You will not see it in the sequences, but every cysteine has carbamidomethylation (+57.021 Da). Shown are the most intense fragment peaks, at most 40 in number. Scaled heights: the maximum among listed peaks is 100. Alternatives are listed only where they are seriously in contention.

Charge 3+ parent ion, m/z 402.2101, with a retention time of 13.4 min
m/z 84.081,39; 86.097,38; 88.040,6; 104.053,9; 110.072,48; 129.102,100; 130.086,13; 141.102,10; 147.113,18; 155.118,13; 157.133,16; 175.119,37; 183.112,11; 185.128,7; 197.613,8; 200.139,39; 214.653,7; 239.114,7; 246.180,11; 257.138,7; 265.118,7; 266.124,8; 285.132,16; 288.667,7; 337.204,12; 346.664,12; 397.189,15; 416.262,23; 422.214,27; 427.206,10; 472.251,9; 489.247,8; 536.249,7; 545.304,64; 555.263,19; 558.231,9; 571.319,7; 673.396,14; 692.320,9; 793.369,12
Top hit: NIAITHQHDR, very strong
Calculated monoisotopic mass: 1203.6109 Da
Precursor mass error: -2.0 ppm
Explained intensity: 34%
Neutral mass: 1203.608 Da
Assignments: 86.097 immonium L/I; 88.040 immonium D; 110.072 immonium H; 175.119 y1; 200.139 a2; 346.664 y5^2; 397.189 y6^2; 427.206 y3; 489.247 y8^2; 555.263 y4; 692.320 y5; 793.369 y6

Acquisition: The sample comes from Dreissena polymorpha. Proteogenomic study of zebra mussel hemolymph combining RNA-seq-derived protein databases with shotgun proteomics to discover immune proteins in hemocytes and plasma. Four hemolymph-derived protein samples were analysed. Protein cleavage by trypsin. The instrument used was Q Exactive.